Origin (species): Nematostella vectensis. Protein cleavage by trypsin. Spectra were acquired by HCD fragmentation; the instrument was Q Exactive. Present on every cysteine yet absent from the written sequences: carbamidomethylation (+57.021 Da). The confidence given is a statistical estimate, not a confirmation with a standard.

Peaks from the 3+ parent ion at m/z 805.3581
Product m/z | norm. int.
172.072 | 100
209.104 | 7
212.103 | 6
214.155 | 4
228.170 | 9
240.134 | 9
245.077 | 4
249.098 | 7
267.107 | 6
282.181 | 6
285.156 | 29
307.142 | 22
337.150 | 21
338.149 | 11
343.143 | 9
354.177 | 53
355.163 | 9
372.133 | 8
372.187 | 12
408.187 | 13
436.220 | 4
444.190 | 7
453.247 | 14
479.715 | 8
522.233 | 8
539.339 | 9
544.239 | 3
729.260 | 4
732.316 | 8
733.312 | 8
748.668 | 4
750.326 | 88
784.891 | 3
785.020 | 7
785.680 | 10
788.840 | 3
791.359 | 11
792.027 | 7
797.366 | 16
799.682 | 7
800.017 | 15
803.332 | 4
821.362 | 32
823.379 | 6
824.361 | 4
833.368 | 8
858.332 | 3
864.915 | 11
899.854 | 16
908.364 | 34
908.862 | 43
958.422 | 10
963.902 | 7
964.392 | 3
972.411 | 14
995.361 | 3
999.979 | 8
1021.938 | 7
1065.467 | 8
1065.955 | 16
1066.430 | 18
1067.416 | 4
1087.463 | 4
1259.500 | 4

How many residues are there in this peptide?
It has 21 residues.

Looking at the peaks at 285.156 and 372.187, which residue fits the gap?
The gap equals 87.031 and corresponds to serine (S), which has a residue mass of 87.032.

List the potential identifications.
[+43.0058]-QISVKPNCANGDEHAPMNTCK
Conf.: very likely, 90%

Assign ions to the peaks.
y2 = 307.142, y3 = 408.187, y4 = 522.233, y6 = 750.326, y7 = 821.362, y8 = 958.422, y8^2+ = 479.715, y9 = 1087.463, y9^2+ = 544.239, y16^2+ = 908.364, y17^2+ = 972.411, y18^2+ = 1021.938, y19^2+ = 1065.467, b1 = 172.072, b2 = 285.156, b3 = 372.187, y6-H2O = 732.316, y16-NH3^2+ = 899.854, y17-NH3^2+ = 963.902, b3-H2O = 354.177, b3-NH3 = 355.163, b4-H2O = 453.247, b14-NH3^2+ = 788.840, b15-NH3^2+ = 824.361, precursor-NH3^3+ = 799.682, HA internal = 209.104, PN internal = 212.103, VK internal = 228.170, DE internal = 245.077, EH-H2O internal = 249.098, EH internal = 267.107, PMN internal = 343.143, PNC internal = 372.133, PMNT internal = 444.190, precursor-NH3^3+ isotope = 800.017, y16^2+ isotope = 908.862

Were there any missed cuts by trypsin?
No missed cleavages.